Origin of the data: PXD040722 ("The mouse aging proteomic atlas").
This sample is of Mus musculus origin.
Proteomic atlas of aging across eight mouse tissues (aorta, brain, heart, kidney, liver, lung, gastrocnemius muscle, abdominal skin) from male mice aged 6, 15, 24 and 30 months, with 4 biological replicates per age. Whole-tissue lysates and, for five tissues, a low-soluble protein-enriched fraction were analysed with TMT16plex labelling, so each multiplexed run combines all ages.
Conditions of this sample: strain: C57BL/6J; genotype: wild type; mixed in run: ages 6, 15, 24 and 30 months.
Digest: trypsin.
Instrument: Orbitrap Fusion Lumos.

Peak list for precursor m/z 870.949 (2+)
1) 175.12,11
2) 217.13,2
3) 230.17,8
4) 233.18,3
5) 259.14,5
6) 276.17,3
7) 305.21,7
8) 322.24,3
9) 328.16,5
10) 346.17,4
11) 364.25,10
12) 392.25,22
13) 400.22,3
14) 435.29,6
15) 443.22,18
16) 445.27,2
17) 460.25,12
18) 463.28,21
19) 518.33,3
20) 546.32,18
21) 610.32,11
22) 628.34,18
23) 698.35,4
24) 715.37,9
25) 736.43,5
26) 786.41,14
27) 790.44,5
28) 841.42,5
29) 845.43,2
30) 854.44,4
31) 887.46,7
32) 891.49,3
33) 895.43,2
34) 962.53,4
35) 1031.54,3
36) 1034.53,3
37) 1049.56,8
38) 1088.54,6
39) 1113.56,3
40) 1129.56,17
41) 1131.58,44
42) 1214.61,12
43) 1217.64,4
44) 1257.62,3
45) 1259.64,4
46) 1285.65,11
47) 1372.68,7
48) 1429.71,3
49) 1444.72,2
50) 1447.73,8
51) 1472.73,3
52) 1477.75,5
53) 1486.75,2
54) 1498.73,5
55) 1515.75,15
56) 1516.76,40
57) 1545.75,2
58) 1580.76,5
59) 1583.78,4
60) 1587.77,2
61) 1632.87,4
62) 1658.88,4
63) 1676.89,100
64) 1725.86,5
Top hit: [TMTpro]-SAM[Oxidation]PFTASPAPSTR
Estimated confidence: 99%
Also possible: -
Mods: a TMTpro tag on the N-terminus and oxidation on M3
Molecular formula: C69[13C]7H122N18[15N]2O24S
Calculated mass: 1739.8837 Da
Bond coverage: 11 of 13
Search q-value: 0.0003
Protein: PDZ and LIM domain protein 1 (Pdlim1, O70400)
Organism: Mus musculus
Observed mass: 1739.883 Da
Residues whose order the peaks leave open: P9-A10, P11-S12
Annotation:
175.12 y1
276.17 y2
460.25 y4
628.34 y6
715.37 y7
786.41 y8
887.46 y9
1034.53 y10
1131.58 y11
392.25 b1
463.28 b2
610.32 b3
854.44 b5
1113.56 b8
259.14 y2-NH3
346.17 y3-NH3
443.22 y4-NH3
698.35 y7-NH3
1214.61 y12-CH4SO
1285.65 y13-CH4SO
445.27 b2-H2O
546.32 b3-CH4SO
790.44 b5-CH4SO
891.49 b6-CH4SO
962.53 b7-CH4SO
1049.56 b8-CH4SO
1217.64 b10-CH4SO
1447.73 b12-H2O
364.25 a1
435.29 a2
305.21 intact tag